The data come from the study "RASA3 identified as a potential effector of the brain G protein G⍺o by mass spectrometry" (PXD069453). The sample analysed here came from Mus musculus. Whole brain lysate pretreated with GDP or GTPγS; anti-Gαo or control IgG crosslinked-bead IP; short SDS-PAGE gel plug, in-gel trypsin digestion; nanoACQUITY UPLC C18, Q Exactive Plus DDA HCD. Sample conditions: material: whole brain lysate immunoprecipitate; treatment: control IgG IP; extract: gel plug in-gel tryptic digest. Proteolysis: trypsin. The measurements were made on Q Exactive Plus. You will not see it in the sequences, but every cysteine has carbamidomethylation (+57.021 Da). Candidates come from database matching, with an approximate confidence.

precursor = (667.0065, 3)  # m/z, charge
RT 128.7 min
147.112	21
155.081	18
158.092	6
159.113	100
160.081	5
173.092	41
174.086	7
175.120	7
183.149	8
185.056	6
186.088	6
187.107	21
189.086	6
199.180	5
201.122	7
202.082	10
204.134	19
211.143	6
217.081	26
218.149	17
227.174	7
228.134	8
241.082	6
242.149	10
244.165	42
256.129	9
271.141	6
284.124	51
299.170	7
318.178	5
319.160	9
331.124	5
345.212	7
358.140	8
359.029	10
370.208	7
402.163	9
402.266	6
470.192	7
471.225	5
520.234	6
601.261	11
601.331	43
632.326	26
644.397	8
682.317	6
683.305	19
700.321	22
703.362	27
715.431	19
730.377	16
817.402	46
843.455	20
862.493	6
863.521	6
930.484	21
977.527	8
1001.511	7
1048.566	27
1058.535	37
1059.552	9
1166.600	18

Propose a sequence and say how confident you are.
NSEAQAVIQGALNASEATPK
Certainty: 0.99
Other candidates: none in contention

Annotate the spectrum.
147.112 (y1), 244.165 (y2), 345.212 (y3), 632.326 (y6), 703.362 (y7), 817.402 (y8), 930.484 (y9), 1001.511 (y10), 1058.535 (y11), 202.082 (b2), 331.124 (b3), 402.163 (b4), 601.261 (b6), 700.321 (b7), 185.056 (b2-NH3), 682.317 (b7-H2O), 683.305 (b7-NH3), 174.086 (a2), 242.149 (int GAL), 271.141 (int AQA), 299.170 (int QAV), 370.208 (int AQAV)

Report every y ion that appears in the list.
y1, y2, y3, y6, y7, y8, y9, y10 and y11.

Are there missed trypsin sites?
Zero.